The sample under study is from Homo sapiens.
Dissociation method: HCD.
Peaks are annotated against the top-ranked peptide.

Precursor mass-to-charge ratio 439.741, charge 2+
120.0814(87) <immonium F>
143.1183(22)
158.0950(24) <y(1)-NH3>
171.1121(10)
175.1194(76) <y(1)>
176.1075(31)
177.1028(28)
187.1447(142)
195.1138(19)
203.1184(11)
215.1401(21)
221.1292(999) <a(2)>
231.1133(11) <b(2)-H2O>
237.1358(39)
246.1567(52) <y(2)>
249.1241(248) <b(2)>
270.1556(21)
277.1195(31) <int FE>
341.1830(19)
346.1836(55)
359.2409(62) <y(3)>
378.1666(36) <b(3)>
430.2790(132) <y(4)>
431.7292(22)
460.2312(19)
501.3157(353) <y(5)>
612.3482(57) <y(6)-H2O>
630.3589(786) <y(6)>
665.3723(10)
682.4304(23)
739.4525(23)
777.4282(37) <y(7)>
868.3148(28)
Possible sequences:
  TFEAALAR: very strong, 99%
Modifications: none
Calculated mass: 877.4658 Da
Share of listed intensity explained: 85%
From protein: Receptor-type tyrosine-protein phosphatase U (PTPRU, Q92729)
Protein's organism: Homo sapiens
Precursor neutral mass: 877.467 Da